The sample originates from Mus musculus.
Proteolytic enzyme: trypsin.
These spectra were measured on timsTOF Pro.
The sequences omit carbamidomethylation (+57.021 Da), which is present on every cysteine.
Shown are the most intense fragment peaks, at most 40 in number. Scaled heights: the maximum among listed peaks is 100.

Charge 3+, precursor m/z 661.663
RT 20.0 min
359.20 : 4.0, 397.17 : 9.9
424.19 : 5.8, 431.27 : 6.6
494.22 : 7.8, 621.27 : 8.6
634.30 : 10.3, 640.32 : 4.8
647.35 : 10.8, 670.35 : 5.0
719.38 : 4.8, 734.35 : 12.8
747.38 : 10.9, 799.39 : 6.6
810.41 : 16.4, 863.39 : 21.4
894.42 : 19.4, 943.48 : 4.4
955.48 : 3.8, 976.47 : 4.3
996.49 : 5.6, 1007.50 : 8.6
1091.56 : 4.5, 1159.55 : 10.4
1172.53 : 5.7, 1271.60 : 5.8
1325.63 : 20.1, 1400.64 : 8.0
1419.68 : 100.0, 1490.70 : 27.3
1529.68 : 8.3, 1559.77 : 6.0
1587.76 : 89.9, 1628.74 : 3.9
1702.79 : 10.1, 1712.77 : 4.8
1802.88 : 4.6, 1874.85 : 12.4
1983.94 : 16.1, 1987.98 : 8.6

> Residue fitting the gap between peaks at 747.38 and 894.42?
The observed gap, 147.04, agrees with the residue mass of methionine (M) with oxidation, 147.04.

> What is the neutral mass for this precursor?
The neutral mass is 1981.967 Da, from (m/z − 1.00728) × 3.

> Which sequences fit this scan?
YRAENIM[Oxidation]LLELDM[Oxidation]PSR - 0.99

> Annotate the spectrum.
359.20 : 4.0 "y3", 397.17 : 9.9 "?"
424.19 : 5.8 "?", 431.27 : 6.6 "?"
494.22 : 7.8 "?", 621.27 : 8.6 "y5"
634.30 : 10.3 "b5", 640.32 : 4.8 "prec-CH4SO+++"
647.35 : 10.8 "?", 670.35 : 5.0 "y6-CH4SO"
719.38 : 4.8 "?", 734.35 : 12.8 "y6"
747.38 : 10.9 "b6", 799.39 : 6.6 "y7-CH4SO"
810.41 : 16.4 "?", 863.39 : 21.4 "y7"
894.42 : 19.4 "b7", 943.48 : 4.4 "?"
955.48 : 3.8 "?", 976.47 : 4.3 "y8"
996.49 : 5.6 "?", 1007.50 : 8.6 "b8"
1091.56 : 4.5 "?", 1159.55 : 10.4 "?"
1172.53 : 5.7 "?", 1271.60 : 5.8 "?"
1325.63 : 20.1 "?", 1400.64 : 8.0 "?"
1419.68 : 100.0 "?", 1490.70 : 27.3 "?"
1529.68 : 8.3 "?", 1559.77 : 6.0 "?"
1587.76 : 89.9 "?", 1628.74 : 3.9 "?"
1702.79 : 10.1 "?", 1712.77 : 4.8 "?"
1802.88 : 4.6 "y15-NH3", 1874.85 : 12.4 "?"
1983.94 : 16.1 "?", 1987.98 : 8.6 "?"

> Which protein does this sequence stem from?
Kinesin-like protein KIF3B (Kif3b, Q61771), residues 655 to 670.

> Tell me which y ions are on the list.
y3, y5, y6, y7 and y8.

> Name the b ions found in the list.
b5, b6, b7 and b8.

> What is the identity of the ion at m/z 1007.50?
The annotation at m/z 1007.50 is b8, which stands for the first 8 residues (YRAENIML), charge 1+.